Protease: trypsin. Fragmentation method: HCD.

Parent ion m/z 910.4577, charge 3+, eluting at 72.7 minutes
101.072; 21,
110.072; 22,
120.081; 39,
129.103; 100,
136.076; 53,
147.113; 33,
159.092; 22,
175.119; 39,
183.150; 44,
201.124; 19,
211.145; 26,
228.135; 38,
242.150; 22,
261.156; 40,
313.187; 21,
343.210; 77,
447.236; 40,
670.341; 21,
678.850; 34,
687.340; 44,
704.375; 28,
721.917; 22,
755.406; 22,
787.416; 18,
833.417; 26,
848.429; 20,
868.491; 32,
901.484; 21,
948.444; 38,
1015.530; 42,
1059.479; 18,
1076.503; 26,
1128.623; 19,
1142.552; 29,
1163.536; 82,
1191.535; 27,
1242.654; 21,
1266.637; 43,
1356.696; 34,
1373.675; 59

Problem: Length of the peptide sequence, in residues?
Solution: Its length is 24 residues.

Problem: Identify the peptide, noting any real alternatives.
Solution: KVVGQQDLM[+15.9949]INNPLSQDEGSLWNK, high

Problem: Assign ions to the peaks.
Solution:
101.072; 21 immonium Q,
110.072; 22 ?,
120.081; 39 ?,
129.103; 100 y1-H2O,
136.076; 53 ?,
147.113; 33 y1,
159.092; 22 immonium W,
175.119; 39 ?,
183.150; 44 ?,
201.124; 19 int(LS),
211.145; 26 b2-NH3,
228.135; 38 int(IN),
242.150; 22 ?,
261.156; 40 y2,
313.187; 21 ?,
343.210; 77 ?,
447.236; 40 y3,
670.341; 21 b12-NH3++,
678.850; 34 b12++,
687.340; 44 y12++,
704.375; 28 y6,
721.917; 22 ?,
755.406; 22 b7,
787.416; 18 ?,
833.417; 26 y7,
848.429; 20 ?,
868.491; 32 b8,
901.484; 21 ?,
948.444; 38 y8,
1015.530; 42 b9,
1059.479; 18 y9-NH3,
1076.503; 26 y9,
1128.623; 19 ?,
1142.552; 29 ?,
1163.536; 82 y10,
1191.535; 27 ?,
1242.654; 21 b11,
1266.637; 43 ?,
1356.696; 34 b12,
1373.675; 59 y12

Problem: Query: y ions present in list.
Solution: y1, y2, y3, y6, y7, y8, y9, y10 and y12.